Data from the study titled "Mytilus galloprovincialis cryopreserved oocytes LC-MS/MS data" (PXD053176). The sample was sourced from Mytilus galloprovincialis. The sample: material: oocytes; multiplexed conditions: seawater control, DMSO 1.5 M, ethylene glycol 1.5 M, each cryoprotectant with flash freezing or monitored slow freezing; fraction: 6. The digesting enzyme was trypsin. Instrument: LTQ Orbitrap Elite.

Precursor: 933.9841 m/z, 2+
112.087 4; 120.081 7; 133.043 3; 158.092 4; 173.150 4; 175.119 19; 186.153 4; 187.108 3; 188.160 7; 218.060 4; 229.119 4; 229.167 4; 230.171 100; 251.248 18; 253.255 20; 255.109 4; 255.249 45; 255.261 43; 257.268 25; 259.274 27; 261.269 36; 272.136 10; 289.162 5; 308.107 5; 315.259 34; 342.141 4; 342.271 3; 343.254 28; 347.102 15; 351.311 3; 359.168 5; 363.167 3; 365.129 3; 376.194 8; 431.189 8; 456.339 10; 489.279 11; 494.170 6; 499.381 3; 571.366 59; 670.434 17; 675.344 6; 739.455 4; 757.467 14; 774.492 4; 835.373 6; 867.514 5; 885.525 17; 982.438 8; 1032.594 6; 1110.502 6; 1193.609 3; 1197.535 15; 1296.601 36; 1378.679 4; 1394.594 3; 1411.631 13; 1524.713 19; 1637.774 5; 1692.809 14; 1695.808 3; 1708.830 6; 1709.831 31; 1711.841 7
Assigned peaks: 175.119 (y1) | 289.162 (y2) | 376.194 (y3) | 489.279 (y4) | 675.344 (y6) | 835.373 (y7) | 982.438 (y8) | 1110.502 (y9) | 1197.535 (y10) | 1296.601 (y11) | 1411.631 (y12) | 1524.713 (y13) | 343.254 (b1) | 456.339 (b2) | 571.366 (b3) | 670.434 (b4) | 757.467 (b5) | 885.525 (b6) | 1032.594 (b7) | 1378.679 (b10) | 158.092 (y1-NH3) | 272.136 (y2-NH3) | 359.168 (y3-NH3) | 1394.594 (y12-NH3) | 739.455 (b5-H2O) | 867.514 (b6-H2O) | 315.259 (a1) | 187.108 (internal VS) | 218.060 (internal C(+57.02)G) | 229.119 (internal LD) | 308.107 (internal FC(+57.02)) | 347.102 (internal C(+57.02)GE) | 363.167 (internal SQF) | 365.129 (internal FC(+57.02)G) | 494.170 (internal FC(+57.02)GE) | 112.087 (Imm-R-NH3) | 120.081 (Imm-F) | 133.043 (Imm-C(cam)) | 230.171 (whole tag)
Best candidate: (+229.16)-ILDVSQFC(+57.02)GEISNR - 99%
Elemental formula: C77[13C]4H132N21[15N]O26S
Theoretical neutral mass: 1865.9508 Da
Organism: Mytilus galloprovincialis
Observed mass: 1865.954 Da
Cleavage: one end was not made by the enzyme
Residues whose order the peaks leave open: G9-E10